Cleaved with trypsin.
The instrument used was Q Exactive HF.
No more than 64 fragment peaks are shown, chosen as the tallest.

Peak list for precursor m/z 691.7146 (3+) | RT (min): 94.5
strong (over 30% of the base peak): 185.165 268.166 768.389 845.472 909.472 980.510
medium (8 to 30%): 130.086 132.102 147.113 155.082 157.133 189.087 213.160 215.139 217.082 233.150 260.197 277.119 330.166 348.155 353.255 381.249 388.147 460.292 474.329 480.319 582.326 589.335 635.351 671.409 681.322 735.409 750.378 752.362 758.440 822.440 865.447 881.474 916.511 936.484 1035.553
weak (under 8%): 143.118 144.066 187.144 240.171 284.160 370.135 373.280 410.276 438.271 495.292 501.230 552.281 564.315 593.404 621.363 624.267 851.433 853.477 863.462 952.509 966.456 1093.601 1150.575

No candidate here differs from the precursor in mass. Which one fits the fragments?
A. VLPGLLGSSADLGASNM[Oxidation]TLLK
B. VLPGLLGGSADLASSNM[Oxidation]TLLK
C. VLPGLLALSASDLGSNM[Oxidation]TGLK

B, that is, VLPGLLGGSADLASSNM[Oxidation]TLLK.

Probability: 99%
Peaks accounted for: 130.086: y1-17 | 147.113: y1 | 185.165: a2 | 187.144: y3^2+ | 213.160: b2 | 260.197: y2 | 268.166: internal-LPG | 373.280: y3 | 381.249: internal-LPGL | 438.271: internal-PGLLG | 474.329: y4 | 480.319: b5 | 495.292: internal-PGLLGG | 593.404: b6 | 621.363: y5 | 671.409: y6-64 | 735.409: y6 | 758.440: y7-64 | 822.440: y7 | 845.472: y8-64 | 909.472: y8 | 916.511: y9-64 | 980.510: y9 | 1093.601: y10
Probably mixed in: AIKFEFEAVDTI/2 at m/z 691.86, with 132.102: y1 | 233.150: y2 | 460.292: b4 | 589.335: b5 | 865.447: b7 | 936.484: b8 | 1035.553: b9 | 1150.575: b10